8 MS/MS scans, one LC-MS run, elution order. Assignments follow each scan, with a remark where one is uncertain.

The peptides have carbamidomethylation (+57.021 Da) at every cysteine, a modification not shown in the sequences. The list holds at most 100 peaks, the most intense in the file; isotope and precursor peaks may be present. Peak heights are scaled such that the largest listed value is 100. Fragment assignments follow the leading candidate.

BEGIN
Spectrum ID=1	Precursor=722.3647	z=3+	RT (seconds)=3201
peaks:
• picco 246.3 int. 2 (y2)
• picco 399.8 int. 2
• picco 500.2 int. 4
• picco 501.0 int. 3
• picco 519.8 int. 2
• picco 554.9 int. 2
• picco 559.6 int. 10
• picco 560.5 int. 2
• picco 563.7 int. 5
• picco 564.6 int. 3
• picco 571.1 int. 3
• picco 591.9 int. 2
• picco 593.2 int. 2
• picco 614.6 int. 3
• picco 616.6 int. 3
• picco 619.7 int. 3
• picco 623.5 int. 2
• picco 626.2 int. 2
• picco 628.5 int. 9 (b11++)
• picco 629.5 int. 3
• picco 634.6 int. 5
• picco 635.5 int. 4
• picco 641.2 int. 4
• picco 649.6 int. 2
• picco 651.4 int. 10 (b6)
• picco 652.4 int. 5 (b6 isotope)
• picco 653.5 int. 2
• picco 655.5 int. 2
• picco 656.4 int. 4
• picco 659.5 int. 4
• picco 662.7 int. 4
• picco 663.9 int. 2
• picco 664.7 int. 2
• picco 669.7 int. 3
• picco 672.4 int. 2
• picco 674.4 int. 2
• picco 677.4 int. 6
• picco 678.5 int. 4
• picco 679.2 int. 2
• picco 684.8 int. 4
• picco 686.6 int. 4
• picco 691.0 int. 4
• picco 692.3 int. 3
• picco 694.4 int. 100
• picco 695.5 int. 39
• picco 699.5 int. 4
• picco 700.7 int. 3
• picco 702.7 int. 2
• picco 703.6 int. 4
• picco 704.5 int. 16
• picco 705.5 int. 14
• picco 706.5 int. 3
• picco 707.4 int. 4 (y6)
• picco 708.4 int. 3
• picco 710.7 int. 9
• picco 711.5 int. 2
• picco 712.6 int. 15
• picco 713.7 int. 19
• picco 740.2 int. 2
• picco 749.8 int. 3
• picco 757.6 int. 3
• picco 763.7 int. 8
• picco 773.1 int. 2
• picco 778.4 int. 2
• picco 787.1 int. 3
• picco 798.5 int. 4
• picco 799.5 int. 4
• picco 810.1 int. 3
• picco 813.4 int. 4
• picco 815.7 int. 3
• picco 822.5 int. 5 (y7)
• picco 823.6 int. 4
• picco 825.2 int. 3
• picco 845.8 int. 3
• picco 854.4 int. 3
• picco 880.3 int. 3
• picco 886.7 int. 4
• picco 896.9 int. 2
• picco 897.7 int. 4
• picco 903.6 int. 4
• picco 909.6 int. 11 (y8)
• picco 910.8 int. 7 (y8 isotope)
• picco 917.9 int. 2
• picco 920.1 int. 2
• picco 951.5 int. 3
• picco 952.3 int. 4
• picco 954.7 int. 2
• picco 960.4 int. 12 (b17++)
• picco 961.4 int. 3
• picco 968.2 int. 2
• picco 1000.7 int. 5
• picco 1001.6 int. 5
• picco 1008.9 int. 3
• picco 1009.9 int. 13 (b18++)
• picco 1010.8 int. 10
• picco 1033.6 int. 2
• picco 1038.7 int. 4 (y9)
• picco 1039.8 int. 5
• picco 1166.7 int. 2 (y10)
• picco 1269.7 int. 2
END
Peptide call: LHDSVVM(+15.99)VTQESDNSFLVK selected as M+1 (0.80) / another sequence or form (0.20)
Measured neutral mass: 2164.072 Da (M+1 peak)

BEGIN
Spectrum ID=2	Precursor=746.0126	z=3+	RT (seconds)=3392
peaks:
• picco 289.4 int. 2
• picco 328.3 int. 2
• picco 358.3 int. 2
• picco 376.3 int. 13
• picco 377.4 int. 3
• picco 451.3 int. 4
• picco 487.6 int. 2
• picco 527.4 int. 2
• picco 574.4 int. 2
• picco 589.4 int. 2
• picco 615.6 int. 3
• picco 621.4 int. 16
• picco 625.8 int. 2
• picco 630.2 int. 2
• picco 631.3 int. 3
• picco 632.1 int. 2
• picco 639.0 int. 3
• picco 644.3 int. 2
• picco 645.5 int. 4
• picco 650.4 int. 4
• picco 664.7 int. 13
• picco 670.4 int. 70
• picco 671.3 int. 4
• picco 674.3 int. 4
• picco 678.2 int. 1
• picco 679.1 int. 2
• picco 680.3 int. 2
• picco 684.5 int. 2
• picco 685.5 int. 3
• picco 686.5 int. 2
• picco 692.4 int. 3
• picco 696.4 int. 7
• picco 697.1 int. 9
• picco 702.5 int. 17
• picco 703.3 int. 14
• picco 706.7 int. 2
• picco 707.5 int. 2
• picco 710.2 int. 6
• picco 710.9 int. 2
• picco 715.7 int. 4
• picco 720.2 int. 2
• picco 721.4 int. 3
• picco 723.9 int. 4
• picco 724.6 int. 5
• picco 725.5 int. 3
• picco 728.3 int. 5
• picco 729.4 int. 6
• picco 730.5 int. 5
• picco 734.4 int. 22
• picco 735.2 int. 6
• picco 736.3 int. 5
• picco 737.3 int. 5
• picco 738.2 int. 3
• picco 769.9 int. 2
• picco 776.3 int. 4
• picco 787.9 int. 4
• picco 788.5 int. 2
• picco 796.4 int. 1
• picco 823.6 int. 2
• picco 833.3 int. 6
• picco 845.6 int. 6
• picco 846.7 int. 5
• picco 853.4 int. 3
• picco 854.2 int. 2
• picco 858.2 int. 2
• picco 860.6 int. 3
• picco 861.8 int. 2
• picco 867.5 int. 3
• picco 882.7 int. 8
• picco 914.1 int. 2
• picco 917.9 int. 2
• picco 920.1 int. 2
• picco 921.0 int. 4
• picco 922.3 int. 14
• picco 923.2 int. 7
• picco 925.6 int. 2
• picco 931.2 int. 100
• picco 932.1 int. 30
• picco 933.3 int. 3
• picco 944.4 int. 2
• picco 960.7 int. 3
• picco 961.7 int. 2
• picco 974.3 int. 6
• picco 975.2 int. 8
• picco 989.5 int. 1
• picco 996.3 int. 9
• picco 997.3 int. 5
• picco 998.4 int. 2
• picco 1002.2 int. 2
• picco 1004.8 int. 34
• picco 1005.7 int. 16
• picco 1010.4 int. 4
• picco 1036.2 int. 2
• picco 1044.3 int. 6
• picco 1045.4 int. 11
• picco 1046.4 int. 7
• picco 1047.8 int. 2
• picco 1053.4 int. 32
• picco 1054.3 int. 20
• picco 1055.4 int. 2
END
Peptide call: unassigned
Measured neutral mass: 2235.016 Da

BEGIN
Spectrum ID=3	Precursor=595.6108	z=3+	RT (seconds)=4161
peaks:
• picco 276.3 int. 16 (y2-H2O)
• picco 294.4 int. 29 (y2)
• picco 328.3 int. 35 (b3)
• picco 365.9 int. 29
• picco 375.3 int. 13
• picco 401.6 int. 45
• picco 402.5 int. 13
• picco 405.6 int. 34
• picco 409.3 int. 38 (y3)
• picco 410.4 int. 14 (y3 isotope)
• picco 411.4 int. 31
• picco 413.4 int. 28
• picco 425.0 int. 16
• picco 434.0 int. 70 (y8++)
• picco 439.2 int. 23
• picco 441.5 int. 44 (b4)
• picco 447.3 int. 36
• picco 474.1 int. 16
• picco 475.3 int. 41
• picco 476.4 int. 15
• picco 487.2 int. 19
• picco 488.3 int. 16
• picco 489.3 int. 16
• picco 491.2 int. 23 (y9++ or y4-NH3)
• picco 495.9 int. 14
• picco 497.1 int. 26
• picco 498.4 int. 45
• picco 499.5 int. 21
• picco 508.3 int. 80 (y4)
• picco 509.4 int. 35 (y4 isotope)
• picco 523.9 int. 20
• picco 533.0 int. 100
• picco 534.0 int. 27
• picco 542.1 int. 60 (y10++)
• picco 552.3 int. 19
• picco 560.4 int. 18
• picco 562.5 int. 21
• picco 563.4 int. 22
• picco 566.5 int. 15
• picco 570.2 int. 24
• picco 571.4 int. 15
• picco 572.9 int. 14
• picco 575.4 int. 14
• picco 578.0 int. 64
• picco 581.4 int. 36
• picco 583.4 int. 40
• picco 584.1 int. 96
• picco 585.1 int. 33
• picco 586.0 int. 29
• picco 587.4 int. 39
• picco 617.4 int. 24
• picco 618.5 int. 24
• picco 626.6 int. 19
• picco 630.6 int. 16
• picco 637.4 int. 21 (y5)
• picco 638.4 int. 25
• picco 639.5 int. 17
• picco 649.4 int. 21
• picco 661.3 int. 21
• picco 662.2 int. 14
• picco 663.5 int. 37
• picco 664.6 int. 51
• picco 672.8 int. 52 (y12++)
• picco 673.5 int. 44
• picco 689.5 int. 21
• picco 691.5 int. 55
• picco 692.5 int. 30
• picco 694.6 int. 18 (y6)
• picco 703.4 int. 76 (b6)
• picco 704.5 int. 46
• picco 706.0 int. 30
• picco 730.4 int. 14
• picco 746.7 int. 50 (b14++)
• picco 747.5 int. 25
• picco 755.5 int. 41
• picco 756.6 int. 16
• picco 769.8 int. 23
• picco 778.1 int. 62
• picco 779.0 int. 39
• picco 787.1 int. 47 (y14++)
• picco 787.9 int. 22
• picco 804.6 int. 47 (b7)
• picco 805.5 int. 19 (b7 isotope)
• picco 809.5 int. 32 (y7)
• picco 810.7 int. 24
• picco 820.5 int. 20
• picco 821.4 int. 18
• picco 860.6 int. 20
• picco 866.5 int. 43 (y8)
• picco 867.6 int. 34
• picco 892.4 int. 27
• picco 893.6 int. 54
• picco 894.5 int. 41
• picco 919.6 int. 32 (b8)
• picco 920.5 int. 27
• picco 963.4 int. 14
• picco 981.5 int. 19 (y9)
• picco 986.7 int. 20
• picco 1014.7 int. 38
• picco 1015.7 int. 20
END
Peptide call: VIDIFDTDGN(+0.98)GEVDFK (0.95)
Modifications: deamidation on N10; Measured neutral mass: 1783.811 Da

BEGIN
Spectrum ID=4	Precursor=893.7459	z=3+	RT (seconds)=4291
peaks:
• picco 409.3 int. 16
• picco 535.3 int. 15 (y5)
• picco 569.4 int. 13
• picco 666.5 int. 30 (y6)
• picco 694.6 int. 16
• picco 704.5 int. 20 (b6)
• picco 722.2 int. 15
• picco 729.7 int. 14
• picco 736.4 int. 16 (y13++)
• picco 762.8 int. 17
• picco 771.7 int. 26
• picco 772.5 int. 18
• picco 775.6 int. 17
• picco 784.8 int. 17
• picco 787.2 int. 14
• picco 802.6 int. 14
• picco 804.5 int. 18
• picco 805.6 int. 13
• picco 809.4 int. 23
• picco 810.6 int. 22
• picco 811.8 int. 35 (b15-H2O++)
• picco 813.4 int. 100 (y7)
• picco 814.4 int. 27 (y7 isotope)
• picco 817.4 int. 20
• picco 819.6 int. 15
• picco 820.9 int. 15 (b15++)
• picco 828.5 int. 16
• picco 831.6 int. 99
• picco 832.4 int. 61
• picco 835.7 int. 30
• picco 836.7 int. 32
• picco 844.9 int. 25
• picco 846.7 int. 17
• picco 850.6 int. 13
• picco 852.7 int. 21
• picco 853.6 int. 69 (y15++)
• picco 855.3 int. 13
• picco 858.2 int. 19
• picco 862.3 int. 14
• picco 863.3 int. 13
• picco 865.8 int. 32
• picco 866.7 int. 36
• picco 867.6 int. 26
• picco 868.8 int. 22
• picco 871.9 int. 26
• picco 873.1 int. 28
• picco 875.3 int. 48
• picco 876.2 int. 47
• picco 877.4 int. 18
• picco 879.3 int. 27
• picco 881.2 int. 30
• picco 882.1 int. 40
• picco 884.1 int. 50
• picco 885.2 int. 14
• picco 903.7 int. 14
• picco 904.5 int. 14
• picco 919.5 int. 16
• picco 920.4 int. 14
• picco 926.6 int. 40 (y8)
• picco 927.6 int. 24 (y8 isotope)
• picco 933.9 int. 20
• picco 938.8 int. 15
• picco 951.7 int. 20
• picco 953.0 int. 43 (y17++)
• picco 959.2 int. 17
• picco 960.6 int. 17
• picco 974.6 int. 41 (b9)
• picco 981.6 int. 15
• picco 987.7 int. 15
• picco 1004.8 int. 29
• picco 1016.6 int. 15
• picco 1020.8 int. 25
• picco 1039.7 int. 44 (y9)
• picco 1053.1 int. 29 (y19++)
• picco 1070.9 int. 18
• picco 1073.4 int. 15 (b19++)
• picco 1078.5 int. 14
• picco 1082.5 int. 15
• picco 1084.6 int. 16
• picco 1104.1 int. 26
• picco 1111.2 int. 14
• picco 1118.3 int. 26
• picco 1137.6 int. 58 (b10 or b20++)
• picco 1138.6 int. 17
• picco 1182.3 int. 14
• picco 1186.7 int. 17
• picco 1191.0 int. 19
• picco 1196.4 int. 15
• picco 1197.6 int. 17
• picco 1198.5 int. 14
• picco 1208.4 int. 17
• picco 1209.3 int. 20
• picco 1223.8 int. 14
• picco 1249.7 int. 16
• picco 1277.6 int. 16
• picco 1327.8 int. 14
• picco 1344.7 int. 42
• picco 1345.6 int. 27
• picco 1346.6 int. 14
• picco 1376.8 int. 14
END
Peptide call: AVEFQEAQAYADDN(+0.98)SLLFMETSAK (0.90)
Modifications: deamidation on N14; Measured neutral mass: 2678.216 Da

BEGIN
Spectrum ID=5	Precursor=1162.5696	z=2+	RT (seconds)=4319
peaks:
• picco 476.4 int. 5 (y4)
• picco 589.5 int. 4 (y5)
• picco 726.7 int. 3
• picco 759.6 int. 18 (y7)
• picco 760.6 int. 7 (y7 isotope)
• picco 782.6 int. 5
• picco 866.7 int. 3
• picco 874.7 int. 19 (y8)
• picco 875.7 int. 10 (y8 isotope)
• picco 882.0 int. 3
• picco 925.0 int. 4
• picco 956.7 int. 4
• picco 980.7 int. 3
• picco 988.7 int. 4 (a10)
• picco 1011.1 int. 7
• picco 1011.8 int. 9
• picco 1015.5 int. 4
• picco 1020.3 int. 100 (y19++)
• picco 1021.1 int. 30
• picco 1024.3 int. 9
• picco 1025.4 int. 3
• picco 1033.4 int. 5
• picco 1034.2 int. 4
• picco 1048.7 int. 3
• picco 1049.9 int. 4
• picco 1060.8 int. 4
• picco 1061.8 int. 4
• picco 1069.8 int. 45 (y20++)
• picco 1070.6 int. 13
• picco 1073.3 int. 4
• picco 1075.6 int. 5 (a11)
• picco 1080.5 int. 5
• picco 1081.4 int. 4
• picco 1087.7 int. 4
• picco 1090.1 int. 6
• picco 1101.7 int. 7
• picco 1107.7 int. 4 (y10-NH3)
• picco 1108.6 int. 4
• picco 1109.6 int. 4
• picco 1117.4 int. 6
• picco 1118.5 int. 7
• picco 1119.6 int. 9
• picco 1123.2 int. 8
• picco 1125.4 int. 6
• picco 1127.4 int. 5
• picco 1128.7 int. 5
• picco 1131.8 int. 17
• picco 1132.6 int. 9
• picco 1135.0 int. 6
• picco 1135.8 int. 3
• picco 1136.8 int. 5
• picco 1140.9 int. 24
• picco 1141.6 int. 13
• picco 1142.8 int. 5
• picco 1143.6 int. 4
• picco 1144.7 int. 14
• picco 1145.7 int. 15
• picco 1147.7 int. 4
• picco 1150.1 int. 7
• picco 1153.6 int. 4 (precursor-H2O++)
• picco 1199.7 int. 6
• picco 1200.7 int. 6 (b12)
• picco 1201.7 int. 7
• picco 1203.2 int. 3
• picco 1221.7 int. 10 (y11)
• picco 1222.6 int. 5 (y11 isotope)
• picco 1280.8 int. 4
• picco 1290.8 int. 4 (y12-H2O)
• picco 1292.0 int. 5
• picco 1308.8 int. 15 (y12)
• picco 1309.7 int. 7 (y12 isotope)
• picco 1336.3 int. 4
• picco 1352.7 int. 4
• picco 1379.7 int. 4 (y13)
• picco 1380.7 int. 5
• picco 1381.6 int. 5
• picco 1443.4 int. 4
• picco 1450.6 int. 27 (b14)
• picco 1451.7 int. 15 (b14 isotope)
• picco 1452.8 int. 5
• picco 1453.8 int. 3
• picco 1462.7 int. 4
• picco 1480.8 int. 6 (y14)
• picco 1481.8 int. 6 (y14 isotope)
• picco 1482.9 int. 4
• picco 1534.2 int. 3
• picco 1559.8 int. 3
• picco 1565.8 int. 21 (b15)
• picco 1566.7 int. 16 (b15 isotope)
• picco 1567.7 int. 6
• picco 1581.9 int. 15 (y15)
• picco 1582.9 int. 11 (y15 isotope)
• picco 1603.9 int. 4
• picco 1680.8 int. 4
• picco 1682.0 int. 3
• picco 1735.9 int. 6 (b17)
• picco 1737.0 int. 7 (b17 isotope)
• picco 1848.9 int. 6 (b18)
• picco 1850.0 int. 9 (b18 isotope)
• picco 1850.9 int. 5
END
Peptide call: GEVPCTVTTASPLDDAVLSELK, carrying a sodium ion in place of a proton (+21.982 Da) at an undetermined site (0.90)
Measured neutral mass: 2323.125 Da

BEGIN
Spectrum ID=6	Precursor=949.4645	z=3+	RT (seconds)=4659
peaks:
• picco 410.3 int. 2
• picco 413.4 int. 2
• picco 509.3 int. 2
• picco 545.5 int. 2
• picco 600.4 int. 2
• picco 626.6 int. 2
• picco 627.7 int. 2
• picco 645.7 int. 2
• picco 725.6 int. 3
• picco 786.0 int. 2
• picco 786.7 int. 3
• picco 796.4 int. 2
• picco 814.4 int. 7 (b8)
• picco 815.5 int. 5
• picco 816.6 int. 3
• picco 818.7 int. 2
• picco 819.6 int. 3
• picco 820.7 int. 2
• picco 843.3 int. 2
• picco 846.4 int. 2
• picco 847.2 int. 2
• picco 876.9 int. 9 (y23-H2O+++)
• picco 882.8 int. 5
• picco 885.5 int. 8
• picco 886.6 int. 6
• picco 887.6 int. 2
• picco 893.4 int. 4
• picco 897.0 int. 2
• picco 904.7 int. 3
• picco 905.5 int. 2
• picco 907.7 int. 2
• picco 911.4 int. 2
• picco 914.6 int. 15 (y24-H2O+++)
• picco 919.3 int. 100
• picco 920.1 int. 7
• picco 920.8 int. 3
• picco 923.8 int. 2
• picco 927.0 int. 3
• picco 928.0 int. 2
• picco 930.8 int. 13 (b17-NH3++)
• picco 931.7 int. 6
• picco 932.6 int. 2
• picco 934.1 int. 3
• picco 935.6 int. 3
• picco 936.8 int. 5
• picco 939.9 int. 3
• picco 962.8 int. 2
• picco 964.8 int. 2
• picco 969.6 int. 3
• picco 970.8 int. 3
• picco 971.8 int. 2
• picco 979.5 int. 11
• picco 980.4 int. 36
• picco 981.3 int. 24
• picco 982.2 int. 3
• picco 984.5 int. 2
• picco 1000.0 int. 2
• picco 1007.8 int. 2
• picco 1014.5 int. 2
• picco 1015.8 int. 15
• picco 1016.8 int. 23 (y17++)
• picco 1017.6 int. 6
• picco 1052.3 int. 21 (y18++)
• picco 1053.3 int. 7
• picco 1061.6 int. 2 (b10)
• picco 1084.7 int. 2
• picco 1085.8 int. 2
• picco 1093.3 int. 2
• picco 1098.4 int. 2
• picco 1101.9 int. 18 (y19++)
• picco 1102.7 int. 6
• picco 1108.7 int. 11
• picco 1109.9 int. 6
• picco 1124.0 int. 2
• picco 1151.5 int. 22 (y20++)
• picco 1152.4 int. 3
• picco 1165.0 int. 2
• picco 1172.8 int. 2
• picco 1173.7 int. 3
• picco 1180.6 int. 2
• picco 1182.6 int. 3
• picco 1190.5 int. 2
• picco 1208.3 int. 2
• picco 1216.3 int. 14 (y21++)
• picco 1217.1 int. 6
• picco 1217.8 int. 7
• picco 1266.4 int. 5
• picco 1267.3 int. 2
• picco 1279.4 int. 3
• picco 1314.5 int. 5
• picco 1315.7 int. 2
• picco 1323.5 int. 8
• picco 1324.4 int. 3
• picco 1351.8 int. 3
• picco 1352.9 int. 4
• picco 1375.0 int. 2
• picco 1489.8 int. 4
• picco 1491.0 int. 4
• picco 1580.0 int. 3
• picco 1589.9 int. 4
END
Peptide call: SINTEVVACSVDSQ(+0.98)FTHLAWINTPR (0.50) / SINTEVVACSVDSQFTHLAWIN(+0.98)TPR (0.05) / another sequence or form (0.45)
Same sequence; the site is what is uncertain.
Measured neutral mass: 2845.372 Da

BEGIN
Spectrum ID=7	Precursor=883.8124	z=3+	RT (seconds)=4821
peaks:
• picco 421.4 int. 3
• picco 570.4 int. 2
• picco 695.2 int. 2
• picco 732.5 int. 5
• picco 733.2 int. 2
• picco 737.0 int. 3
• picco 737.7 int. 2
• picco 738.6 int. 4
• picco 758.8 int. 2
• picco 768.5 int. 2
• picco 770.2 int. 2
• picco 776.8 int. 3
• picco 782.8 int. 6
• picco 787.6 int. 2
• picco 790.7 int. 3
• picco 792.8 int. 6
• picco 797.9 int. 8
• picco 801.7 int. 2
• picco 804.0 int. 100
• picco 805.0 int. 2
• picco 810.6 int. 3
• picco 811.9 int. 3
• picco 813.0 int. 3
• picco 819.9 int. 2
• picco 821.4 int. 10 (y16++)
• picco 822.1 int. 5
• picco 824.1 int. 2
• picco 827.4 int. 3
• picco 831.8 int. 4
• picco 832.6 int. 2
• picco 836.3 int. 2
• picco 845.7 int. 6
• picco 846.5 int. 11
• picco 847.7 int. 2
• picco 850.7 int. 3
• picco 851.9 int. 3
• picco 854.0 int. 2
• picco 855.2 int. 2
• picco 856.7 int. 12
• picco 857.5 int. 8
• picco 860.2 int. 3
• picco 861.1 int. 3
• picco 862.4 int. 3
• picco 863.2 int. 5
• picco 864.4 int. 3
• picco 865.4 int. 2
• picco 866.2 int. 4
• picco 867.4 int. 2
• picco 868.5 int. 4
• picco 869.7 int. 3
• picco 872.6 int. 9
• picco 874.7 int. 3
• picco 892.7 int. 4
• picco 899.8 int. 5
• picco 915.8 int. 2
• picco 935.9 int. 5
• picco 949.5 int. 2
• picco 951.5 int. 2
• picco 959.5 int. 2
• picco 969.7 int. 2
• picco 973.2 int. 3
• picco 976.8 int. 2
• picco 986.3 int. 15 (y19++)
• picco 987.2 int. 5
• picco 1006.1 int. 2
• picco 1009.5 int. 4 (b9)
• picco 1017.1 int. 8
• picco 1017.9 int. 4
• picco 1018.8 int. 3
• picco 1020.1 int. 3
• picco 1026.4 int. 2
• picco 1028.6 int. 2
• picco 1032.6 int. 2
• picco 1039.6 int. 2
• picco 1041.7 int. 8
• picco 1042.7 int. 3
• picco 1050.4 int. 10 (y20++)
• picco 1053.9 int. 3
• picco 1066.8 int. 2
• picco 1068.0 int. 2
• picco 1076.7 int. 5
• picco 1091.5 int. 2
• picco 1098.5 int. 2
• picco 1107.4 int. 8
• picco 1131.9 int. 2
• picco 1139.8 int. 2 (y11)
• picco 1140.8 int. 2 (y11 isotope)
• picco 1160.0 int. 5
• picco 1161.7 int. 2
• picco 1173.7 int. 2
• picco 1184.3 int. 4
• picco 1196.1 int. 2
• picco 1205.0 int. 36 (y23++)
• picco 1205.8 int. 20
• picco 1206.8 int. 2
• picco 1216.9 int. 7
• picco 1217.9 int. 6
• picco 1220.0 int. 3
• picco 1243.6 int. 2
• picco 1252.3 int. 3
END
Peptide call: QIPVLQTNN(+0.98)GPSLM(+15.99)GLSTIATHLVK (0.35) / another sequence or form (0.65)
Measured neutral mass: 2648.415 Da

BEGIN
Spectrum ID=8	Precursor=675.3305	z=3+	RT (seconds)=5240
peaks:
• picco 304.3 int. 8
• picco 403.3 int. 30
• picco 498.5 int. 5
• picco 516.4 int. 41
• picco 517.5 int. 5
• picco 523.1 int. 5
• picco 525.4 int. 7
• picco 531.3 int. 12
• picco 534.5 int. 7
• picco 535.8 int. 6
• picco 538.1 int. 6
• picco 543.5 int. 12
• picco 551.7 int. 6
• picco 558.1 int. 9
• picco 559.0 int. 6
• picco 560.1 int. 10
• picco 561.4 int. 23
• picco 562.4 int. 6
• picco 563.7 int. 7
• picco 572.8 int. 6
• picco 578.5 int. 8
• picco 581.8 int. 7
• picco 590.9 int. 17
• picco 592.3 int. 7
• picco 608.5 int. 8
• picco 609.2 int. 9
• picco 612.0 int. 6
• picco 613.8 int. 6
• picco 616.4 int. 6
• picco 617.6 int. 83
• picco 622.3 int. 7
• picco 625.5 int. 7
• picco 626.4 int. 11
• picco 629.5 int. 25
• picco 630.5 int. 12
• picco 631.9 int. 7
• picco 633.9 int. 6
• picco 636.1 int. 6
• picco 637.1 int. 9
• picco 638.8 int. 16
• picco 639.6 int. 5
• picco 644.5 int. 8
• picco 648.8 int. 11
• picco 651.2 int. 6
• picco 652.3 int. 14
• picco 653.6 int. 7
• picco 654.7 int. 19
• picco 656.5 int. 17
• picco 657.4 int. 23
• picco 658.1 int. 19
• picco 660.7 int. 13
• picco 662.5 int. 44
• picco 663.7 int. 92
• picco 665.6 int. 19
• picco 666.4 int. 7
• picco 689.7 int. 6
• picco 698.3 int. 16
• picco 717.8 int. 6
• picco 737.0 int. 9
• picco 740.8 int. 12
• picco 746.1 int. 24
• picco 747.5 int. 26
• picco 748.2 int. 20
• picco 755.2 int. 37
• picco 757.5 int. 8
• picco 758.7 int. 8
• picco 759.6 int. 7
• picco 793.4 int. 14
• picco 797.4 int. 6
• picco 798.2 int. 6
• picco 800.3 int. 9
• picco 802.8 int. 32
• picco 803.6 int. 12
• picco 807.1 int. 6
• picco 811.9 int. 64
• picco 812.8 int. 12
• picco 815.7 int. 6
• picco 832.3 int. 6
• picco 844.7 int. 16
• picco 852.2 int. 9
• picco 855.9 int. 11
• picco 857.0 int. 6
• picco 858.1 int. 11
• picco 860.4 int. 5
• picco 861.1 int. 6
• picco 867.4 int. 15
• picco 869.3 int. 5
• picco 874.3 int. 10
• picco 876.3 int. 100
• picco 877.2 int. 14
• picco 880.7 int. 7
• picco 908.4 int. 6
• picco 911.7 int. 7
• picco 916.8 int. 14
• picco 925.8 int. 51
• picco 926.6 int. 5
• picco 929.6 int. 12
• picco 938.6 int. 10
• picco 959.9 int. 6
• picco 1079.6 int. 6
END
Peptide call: no reliable match
Measured neutral mass: 2022.970 Da

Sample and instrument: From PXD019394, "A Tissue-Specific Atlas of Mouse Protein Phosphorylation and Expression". The sample analysed here came from Mus musculus. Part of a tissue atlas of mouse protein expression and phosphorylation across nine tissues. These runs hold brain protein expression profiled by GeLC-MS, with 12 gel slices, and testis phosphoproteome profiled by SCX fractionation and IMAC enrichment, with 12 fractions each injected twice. Sample conditions: run type: fraction series; material: brain; extract: whole proteome, in-gel tryptic digest; fraction: 11. Digestion enzyme: trypsin. The instrument was LTQ Orbitrap, and the fragmentation method was CID. Fragment tolerance: 0.5 m/z.